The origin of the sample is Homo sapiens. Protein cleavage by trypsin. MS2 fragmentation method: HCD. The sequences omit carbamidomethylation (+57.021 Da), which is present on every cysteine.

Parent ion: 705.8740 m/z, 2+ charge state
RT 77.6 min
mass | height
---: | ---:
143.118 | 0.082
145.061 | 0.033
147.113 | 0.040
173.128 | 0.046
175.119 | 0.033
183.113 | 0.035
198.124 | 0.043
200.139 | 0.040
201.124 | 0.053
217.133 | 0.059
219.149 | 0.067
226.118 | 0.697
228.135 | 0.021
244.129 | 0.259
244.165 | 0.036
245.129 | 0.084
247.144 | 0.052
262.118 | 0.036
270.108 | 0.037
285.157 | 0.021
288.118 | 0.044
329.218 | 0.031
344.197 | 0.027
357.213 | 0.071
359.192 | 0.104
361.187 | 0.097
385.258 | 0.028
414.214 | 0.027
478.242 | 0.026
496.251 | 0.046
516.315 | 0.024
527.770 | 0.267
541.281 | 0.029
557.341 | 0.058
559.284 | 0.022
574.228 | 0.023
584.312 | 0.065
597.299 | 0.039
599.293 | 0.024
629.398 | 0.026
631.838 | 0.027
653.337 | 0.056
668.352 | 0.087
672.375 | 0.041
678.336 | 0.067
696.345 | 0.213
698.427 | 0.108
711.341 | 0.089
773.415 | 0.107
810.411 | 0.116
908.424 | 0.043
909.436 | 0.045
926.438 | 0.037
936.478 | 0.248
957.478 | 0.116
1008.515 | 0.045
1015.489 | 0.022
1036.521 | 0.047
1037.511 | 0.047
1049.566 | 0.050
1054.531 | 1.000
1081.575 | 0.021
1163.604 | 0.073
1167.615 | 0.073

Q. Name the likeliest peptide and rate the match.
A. [Carbamyl]-TVLPFVNTHPDK
Confidence: 0.99

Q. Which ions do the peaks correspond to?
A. 147.113 = y1 | 359.192 = y3 | 496.251 = y4 | 597.299 = y5 | 711.341 = y6 | 810.411 = y7 | 957.478 = y8 | 1054.531 = y9 | 527.770 = y9++ | 1167.615 = y10 | 584.312 = y10++ | 145.061 = b1 | 244.129 = b2 | 357.213 = b3 | 478.242 = y4-H2O | 1036.521 = y9-H2O | 1037.511 = y9-NH3 | 226.118 = b2-H2O | 329.218 = a3 | 217.133 = internal PF-CO | 219.149 = internal FV-CO | 245.129 = internal PF | 247.144 = internal FV | 344.197 = internal PFV | 361.187 = internal FVN | 559.284 = internal PFVNT | 696.345 = internal PFVNTH